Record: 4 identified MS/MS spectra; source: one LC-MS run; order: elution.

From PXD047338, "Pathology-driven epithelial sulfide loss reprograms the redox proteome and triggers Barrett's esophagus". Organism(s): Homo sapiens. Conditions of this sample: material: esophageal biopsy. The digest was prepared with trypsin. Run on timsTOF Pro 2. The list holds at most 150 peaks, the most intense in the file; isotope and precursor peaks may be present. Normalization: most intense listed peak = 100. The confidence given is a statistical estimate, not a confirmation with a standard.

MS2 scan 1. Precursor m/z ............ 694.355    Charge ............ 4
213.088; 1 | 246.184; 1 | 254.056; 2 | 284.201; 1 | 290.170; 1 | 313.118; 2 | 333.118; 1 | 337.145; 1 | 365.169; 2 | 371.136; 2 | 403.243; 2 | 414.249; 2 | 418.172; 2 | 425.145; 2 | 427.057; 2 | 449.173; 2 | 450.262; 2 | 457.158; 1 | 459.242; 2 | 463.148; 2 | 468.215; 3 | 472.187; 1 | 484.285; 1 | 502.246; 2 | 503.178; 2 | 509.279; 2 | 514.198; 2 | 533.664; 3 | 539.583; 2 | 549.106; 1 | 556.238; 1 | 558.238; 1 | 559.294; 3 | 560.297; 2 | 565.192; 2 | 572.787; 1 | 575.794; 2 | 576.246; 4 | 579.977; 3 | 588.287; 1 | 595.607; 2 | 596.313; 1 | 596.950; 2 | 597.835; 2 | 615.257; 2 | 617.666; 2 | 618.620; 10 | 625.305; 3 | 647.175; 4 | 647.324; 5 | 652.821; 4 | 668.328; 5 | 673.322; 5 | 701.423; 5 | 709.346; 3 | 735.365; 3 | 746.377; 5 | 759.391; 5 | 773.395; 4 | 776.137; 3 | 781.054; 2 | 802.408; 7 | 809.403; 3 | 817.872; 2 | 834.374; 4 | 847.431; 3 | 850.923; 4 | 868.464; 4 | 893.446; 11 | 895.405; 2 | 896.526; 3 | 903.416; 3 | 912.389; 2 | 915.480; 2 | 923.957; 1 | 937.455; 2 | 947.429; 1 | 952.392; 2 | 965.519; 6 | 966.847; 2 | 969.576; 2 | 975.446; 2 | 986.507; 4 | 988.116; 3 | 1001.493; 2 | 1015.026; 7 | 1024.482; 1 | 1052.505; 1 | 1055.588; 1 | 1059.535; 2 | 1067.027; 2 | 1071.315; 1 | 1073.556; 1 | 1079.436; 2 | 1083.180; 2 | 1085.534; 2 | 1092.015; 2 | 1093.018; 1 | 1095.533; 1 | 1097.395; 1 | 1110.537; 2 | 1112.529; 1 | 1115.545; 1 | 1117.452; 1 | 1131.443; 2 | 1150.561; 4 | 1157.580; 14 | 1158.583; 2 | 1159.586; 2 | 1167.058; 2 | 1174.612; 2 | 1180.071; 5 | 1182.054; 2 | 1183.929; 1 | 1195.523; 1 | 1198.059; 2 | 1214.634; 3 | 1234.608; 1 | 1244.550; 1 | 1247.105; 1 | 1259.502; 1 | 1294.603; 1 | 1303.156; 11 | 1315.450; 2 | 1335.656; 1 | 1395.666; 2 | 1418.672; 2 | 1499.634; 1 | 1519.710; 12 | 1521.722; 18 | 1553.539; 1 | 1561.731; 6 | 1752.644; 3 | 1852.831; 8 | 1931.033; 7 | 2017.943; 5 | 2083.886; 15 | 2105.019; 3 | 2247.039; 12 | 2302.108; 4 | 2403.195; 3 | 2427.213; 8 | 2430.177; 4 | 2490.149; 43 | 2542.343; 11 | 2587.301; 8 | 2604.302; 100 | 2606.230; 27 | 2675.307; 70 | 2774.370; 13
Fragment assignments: 246.184 (y2), 701.423 (y6), 1157.580 (y10), 709.346 (y12++), 773.395 (y13++), 965.519 (y16++), 1015.026 (y17++), 2604.302 (y22), 2675.307 (y23), 284.201 (b3), 915.480 (b16++), 2427.213 (y21-CH4SO), 2587.301 (y22-NH3), 1085.534 (b19-H2O++), 457.158 (int. PDDE), 484.285 (int. VIDR), 1158.583 (y10 iso1), 1159.586 (y10 iso2)
Possible sequences:
  VALSNM(+15.99)NVIDRKPYPDDENLVEVK, probability 90%
Mods: oxidation on M6
Calculated monoisotopic mass: 2773.3956 Da
Explained intensity: 33%

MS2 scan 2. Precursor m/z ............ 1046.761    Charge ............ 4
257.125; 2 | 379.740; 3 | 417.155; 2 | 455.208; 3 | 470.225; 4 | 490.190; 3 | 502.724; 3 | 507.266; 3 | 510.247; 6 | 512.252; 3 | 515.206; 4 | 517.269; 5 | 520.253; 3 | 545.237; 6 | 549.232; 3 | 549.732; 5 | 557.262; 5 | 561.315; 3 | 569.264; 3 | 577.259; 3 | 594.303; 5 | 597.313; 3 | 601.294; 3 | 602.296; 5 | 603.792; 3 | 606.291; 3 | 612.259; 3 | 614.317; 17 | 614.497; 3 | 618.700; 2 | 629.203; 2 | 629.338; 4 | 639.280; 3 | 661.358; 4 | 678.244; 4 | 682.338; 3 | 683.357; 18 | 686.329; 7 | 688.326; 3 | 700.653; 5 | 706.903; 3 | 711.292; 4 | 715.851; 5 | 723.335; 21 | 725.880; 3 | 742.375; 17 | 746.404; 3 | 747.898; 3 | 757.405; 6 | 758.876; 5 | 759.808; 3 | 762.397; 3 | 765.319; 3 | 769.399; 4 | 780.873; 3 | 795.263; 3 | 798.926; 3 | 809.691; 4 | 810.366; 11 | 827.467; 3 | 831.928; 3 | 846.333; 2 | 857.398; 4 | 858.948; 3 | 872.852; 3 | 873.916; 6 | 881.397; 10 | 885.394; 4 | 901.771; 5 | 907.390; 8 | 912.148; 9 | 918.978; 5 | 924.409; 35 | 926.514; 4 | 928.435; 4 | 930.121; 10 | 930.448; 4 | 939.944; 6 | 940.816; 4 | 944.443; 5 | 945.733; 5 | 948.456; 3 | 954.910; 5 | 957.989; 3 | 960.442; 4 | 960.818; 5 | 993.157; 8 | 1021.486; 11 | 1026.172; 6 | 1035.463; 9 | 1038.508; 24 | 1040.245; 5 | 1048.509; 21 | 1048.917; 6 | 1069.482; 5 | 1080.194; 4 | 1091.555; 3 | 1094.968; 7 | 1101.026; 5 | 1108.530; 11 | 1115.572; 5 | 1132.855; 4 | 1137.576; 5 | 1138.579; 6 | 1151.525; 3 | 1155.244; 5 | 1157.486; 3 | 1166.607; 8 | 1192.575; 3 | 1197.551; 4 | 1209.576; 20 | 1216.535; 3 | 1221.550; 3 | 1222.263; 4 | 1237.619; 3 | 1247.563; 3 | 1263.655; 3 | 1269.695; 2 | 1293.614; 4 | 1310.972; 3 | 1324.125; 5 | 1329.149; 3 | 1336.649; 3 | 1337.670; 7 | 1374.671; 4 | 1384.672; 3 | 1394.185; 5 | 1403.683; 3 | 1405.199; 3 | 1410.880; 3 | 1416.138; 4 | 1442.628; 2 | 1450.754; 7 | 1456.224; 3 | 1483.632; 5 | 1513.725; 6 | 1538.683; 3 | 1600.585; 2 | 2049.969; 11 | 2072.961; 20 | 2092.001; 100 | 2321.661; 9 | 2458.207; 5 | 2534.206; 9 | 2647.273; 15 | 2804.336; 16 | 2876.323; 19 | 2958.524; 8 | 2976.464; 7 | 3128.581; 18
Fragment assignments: 507.266 (y4), 594.303 (y5), 723.335 (y6), 810.366 (y7), 924.409 (y8), 1108.530 (y10), 1209.576 (y11), 1450.754 (y14), 725.880 (y14++), 769.399 (y15++), 1237.619 (y23++), 1336.649 (y25++), 683.357 (b13++), 2534.206 (b23), 2647.273 (b24), 1324.125 (b24++), 1026.172 (b29+++), 577.259 (y5-NH3), 907.390 (y8-NH3), 510.247 (y9-H2O++), 1192.575 (y11-NH3), 2092.001 (y20-H2O), 1151.525 (b21-NH3++), 1394.185 (b26-H2O++), 490.190 (int. M(+15.99)LDN)
Possible sequences:
  AALPSHVVTM(+15.99)LDNFPTNLHPM(+15.99)SQLSAAVTALNSESNFAR, probability 90%
Mods: oxidation on M10 and oxidation on M21
Calculated monoisotopic mass: 4183.0467 Da
Explained intensity: 32%
Taxon: Homo sapiens

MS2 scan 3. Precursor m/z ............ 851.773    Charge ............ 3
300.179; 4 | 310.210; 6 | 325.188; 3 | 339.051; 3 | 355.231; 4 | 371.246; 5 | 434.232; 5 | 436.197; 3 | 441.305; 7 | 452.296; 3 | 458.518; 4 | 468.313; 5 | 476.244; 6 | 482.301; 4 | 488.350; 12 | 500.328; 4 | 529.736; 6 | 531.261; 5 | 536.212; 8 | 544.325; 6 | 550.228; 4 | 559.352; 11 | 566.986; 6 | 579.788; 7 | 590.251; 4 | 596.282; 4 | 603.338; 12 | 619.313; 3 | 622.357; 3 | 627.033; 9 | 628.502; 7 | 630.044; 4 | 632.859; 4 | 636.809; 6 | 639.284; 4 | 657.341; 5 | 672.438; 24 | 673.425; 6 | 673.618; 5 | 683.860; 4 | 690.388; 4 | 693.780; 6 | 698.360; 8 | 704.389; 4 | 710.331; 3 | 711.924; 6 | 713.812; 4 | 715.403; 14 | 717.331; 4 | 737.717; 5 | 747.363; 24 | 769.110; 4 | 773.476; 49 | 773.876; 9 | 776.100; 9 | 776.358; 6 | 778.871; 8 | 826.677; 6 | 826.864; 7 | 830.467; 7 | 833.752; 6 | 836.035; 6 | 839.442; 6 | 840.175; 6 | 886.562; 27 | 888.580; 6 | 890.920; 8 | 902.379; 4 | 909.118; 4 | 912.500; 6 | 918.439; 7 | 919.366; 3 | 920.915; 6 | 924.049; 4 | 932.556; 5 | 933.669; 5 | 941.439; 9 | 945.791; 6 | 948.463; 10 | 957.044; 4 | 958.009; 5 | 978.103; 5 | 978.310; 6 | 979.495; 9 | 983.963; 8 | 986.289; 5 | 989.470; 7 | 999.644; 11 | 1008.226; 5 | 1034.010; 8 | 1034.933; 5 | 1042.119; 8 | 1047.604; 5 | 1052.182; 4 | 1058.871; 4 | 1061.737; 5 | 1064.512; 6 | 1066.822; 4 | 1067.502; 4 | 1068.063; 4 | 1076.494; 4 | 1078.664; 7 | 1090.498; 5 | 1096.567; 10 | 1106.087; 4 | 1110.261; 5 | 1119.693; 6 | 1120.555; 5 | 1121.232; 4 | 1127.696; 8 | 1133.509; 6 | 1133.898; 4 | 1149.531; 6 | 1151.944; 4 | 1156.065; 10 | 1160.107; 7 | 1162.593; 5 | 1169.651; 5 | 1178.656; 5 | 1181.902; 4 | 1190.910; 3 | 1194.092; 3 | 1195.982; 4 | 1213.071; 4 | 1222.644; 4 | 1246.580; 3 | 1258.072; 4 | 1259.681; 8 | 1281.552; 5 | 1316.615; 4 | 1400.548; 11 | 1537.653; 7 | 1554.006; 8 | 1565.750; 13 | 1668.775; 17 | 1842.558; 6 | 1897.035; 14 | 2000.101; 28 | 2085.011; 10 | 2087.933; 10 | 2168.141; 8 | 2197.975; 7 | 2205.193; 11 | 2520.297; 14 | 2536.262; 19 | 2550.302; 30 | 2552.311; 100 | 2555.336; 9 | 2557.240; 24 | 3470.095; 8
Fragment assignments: 559.352 (y5), 672.438 (y6), 773.476 (y7), 886.562 (y8), 999.644 (y9), 500.328 (y9++), 1127.696 (y10), 957.044 (y17++), 2000.101 (y18), 1160.107 (y21++), 713.812 (b13++), 890.920 (b16++), 941.439 (b17++), 536.212 (b5-H2O), 1537.653 (b14-NH3), 989.470 (b18-NH3++), 355.231 (int. QLL), 441.305 (int. LLTL)
Possible sequences:
  SFDGFSSAQKNQEQLLTLASILR, probability 90%
Mods: none
Calculated monoisotopic mass: 2552.3235 Da
Explained intensity: 19%
Taxon: Homo sapiens

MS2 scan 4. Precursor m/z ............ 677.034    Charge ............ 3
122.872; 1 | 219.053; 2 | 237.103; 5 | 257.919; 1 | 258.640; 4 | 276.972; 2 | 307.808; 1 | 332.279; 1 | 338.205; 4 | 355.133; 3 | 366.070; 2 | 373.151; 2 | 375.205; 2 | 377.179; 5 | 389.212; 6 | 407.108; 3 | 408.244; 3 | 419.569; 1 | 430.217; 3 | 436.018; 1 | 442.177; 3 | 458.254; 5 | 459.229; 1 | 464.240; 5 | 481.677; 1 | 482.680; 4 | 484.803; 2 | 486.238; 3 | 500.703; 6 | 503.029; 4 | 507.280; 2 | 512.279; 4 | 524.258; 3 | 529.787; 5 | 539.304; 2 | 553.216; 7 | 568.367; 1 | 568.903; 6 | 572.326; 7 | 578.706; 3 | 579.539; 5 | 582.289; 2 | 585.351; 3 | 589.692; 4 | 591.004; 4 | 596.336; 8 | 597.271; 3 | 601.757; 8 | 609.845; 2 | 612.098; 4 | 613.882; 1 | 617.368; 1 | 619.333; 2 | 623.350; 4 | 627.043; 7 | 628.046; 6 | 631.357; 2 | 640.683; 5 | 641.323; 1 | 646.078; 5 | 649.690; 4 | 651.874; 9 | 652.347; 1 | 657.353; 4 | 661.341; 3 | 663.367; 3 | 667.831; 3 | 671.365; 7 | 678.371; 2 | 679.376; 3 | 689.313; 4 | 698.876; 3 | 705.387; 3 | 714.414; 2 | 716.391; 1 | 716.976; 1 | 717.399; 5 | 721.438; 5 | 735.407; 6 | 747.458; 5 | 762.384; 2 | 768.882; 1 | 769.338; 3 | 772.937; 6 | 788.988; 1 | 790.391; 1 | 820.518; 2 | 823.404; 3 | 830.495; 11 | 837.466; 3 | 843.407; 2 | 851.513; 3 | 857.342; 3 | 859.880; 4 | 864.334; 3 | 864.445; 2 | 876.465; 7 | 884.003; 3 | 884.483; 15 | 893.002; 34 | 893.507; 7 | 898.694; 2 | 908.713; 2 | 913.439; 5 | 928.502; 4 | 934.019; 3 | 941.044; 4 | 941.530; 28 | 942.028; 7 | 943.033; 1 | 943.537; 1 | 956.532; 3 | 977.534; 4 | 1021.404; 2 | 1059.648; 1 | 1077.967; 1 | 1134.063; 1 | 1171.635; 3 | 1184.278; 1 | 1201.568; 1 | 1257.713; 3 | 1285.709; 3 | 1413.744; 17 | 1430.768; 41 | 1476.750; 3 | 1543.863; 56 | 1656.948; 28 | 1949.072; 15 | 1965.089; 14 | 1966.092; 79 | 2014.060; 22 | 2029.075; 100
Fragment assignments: 651.874 (y11++), 1430.768 (y12), 1543.863 (y13), 1656.948 (y14), 893.002 (y15++), 941.530 (y16++), 373.151 (b3), 486.238 (b4), 661.341 (y5-NH3), 529.787 (y9-NH3++), 1171.635 (y10-NH3), 1285.709 (y11-NH3), 1413.744 (y12-NH3), 884.003 (y15-H2O++), 884.483 (y15-NH3++), 582.289 (b5-NH3), 823.404 (b7-H2O), 671.365 (p-NH3+++), 893.507 (y15++ iso1), 942.028 (y16++ iso1)
Possible sequences:
  M(+15.99)PQLLQNINGIIEAFRR, probability 90%
Mods: oxidation on M1
Calculated monoisotopic mass: 2028.0939 Da
Explained intensity: 33%
Taxon: Homo sapiens